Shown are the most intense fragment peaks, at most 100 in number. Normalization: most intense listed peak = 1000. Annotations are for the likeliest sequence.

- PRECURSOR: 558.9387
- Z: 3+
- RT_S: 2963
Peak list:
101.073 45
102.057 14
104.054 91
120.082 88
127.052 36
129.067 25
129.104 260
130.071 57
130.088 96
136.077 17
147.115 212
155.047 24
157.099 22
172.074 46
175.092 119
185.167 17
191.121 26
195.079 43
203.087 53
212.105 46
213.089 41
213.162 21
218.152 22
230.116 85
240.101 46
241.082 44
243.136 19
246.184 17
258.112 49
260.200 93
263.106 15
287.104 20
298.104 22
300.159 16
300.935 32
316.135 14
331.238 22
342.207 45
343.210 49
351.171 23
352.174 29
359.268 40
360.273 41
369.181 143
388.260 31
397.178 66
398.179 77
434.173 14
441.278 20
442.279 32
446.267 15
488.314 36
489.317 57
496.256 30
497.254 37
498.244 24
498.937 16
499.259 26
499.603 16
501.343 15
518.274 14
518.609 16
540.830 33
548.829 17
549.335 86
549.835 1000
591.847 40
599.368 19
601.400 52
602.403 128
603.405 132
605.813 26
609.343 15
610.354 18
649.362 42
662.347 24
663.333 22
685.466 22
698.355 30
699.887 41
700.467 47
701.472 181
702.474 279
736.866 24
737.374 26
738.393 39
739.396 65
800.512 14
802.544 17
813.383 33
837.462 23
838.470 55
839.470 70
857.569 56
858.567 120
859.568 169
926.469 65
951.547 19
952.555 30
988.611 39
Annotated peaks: 147.115: y1, 218.152: y2, 331.238: y3, 446.267: y4, 698.355: y6, 813.383: y7, 926.469: y8, 605.813: y11 2+, 663.333: y12 2+, 736.866: y13 2+, 203.087: b2, 129.104: y1-H2O, 130.088: y1-NH3, 175.092: a2, 104.054: imm M, 120.082: imm F, 737.374: y13 2+ iso1
Plausible peptides:
1. MAFDNGILDHDDLAK [0.99]
Elemental formula: C72H111N19O25S
Error: +13.3 ppm
Matched intensity: 20%
Organism: Leuconostoc gasicomitatum
Order not fixed by the main ion series: M1-A2, N5-I7, H10-D11

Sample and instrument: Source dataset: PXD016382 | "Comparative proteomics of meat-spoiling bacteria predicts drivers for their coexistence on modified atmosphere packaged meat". The proteins underwent trypsin digestion. Instrument used: Q Exactive HF-X. Fragmentation used: HCD.